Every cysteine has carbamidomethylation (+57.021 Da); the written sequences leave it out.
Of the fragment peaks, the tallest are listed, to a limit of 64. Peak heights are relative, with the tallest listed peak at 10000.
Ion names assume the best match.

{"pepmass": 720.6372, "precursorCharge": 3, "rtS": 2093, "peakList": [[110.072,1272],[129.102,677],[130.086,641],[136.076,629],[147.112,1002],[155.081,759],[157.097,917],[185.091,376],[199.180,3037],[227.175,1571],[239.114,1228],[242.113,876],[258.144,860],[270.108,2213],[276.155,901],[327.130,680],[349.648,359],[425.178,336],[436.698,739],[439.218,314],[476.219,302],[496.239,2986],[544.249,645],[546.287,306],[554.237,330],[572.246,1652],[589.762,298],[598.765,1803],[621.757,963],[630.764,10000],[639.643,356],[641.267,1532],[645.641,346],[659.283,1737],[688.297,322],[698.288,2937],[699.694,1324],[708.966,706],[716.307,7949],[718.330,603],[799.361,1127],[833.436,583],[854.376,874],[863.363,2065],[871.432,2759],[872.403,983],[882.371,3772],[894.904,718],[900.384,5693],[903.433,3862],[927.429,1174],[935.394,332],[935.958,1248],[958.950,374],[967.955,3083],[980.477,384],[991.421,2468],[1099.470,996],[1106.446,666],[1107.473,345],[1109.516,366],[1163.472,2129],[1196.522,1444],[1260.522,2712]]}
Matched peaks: 147.112: y1 +K, 276.155: y2 +E, 439.218: y3 +Y, 496.239: y4 +G, 863.363: y7 +M[+15.9949]GY, 991.421: y9 +GA, 1106.446: y10 +D, 1163.472: y11 +G, 1260.522: y12 +P, 630.764: y12^2+, 239.114: b2 +HT, 425.178: b4 +EG, 572.246: b5 +F, 659.283: b6 +S, 716.307: b7 +G, 900.384: b9 +PS, 129.102: y1-18, 130.086: y1-17, 258.144: y2-18, 799.361: y7-64, 1099.470: y11-64, 1196.522: y12-64, 598.765: y12-64^2+, 621.757: y12-18^2+, 554.237: b5-18, 641.267: b6-18, 698.288: b7-18, 349.648: b7-18^2+, 882.371: b9-18, 544.249: a5, 155.081: int. GP, 157.097: int. PS-28, 185.091: int. PS, 242.113: int. SGP, 270.108: int. PGD, 327.130: int. PGDG, 110.072: immonium H, 136.076: immonium Y
Sequence: HTEGFSGPSPGDGAM[+15.9949]GYGYEK (99%)
Modifications: oxidation on M15
Molecular formula: C93H130N24O34S
Intensity explained: 72%
Cleavages seen: 14 of 20
Taxon: Homo sapiens

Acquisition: Origin (species): Homo sapiens. The peptide ions were fragmented by HCD.